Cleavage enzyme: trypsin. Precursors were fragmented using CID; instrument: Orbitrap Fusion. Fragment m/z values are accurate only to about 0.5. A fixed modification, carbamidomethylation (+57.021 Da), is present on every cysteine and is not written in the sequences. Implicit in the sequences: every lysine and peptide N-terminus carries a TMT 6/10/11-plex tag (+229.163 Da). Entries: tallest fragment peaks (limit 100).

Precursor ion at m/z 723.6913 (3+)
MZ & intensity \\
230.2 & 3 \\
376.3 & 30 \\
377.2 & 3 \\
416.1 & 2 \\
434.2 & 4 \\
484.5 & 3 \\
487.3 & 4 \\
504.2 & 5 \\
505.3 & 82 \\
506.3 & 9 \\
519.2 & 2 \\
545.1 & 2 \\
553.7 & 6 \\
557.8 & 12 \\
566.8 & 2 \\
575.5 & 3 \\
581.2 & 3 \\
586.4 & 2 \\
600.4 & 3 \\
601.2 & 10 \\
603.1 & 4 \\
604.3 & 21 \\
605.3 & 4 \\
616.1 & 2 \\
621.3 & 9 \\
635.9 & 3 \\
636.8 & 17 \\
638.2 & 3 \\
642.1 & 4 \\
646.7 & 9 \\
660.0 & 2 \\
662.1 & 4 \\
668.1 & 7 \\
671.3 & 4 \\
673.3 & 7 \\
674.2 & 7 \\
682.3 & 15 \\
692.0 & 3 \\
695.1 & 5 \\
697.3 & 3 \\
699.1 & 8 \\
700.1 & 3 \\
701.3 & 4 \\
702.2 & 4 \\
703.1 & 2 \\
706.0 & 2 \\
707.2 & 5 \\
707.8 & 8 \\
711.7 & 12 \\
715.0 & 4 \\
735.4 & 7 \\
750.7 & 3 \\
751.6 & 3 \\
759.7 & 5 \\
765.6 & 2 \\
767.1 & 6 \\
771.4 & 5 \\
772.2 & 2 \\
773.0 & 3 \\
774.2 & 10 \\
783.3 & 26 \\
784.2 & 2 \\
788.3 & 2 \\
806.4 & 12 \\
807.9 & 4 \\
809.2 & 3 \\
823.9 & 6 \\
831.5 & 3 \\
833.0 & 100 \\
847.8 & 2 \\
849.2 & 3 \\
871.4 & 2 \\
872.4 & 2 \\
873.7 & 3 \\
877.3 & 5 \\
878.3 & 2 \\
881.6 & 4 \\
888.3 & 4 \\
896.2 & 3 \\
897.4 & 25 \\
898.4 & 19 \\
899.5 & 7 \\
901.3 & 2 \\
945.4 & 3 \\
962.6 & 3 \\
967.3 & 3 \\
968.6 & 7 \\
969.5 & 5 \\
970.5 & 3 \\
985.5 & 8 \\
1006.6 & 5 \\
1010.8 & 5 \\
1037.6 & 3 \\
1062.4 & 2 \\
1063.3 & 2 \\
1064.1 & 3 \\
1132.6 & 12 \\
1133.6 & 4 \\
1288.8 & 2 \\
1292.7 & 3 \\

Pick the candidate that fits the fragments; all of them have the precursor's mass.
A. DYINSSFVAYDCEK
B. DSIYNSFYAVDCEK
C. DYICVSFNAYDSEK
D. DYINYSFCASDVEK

Option: D; peptide: DYINYSFCASDVEK. The counts of b and y ions that match are 7 for A, 5 for B, 7 for C and 15 for D.

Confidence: firm
Marked peaks:
y(1): 376.3
y(1) M+1: 377.2
y(2)-H2O: 487.3
y(2): 505.3
y(2) M+1: 506.3
b(7)-H2O++: 557.8
y(3): 604.3
y(3) M+1: 605.3
b(3): 621.3
b(8)++: 646.7
b(9)++: 682.3
y(4)-H2O: 701.3
b(4): 735.4
b(11)++: 783.3
y(5): 806.4
y(12)++: 831.5
b(12)++: 833.0
b(13)++: 897.4
b(6): 985.5
y(7): 1037.6
b(7): 1132.6
b(7) M+1: 1133.6